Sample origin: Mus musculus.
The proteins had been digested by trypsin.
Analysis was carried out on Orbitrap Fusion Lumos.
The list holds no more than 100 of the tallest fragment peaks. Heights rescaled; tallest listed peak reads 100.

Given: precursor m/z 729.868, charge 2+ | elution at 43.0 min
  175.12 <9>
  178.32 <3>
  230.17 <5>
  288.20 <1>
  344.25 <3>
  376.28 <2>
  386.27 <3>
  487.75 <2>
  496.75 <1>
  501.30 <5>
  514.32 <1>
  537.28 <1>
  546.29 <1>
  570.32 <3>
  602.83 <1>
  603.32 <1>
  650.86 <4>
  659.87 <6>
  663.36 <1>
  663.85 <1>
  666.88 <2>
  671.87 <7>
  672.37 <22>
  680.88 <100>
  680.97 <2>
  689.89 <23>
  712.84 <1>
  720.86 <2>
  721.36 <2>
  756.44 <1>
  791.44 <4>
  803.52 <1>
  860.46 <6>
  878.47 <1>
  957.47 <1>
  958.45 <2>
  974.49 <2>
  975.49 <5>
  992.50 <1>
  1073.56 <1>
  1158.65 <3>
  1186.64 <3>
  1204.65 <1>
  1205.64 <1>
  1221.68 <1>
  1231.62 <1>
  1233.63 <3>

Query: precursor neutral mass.
That works out to 1457.721 Da: (m/z − 1.00728) × 2.

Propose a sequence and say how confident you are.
{"[+229.1629]-RDS[+79.9663]FQEVLR": 0.99}

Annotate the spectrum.
175.12 y1
230.17 whole tag
288.20 y2
386.27 b1
487.75 b6-H3PO4++
501.30 b2
537.28 b7-H3PO4++
570.32 b3-H3PO4
680.88 precursor-H3PO4++
720.86 precursor-H2O++
721.36 precursor-NH3++
791.44 y6
860.46 y7-H3PO4
974.49 b6-H3PO4
975.49 y8-H3PO4
1073.56 b7-H3PO4
1186.64 b8-H3PO4

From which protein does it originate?
Collagen alpha-3(VI) chain (Col6a3, E9PWQ3), residues 1649 to 1657.

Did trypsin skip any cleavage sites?
1 skipped, after R1.